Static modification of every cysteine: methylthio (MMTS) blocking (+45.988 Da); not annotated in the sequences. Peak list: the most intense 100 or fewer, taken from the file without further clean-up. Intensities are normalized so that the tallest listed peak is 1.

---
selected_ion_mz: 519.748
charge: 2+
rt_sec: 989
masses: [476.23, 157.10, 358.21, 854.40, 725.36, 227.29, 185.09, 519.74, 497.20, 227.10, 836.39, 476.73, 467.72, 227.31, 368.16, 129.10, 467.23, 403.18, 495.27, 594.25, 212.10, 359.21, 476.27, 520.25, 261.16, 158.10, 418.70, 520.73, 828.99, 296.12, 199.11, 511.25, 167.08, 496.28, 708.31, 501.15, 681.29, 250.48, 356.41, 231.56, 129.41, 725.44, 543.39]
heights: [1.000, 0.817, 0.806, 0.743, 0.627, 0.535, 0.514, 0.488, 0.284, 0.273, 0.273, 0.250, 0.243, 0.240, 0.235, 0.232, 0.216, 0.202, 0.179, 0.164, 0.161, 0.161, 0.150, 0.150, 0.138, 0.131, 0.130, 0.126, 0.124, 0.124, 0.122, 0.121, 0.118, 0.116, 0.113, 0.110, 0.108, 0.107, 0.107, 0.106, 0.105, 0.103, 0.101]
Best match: SPETEHPNK, 99%
Formula: C43H67N13O17
Theoretical neutral mass: 1037.4778 Da
Bonds covered: 6 of 8
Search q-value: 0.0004
Protein match: Probable cinnamyl alcohol dehydrogenase 9 (CAD9, P42734)
Location: 4-12
Peak assignments: 476.23 -> y8^2, 157.10 -> a2, 358.21 -> y3, 854.40 -> y7, 725.36 -> y6, 185.09 -> b2, 519.74 -> p^2, 497.20 -> internal-ETEH, 227.10 -> internal-PE, 836.39 -> y7-H2O, 476.73 -> y8^2 13C, 467.72 -> y8-NH3^2, 368.16 -> internal-TEH, 129.10 -> y1-H2O, 467.23 -> y8-H2O^2, 495.27 -> y4, 594.25 -> internal-PETEH, 212.10 -> internal-PN, 359.21 -> y3 13C, 520.25 -> p^2 13C, 261.16 -> y2, 158.10 -> a2 13C, 418.70 -> y7-H2O^2, 296.12 -> b3-H2O, 199.11 -> internal-PE-CO, 167.08 -> b2-H2O, 681.29 -> b6

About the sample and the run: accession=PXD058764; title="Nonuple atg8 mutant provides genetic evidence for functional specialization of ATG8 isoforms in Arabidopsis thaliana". The sample material stems from Arabidopsis thaliana. Sample details: strain: Col-0; material: seedlings, 7-day-old; extract: streptavidin pull-down of biotinylated proteins, on-bead trypsin digest. The peptides result from digestion with trypsin. Mass spectrometer: Orbitrap Exploris 480. Fragmentation method: HCD.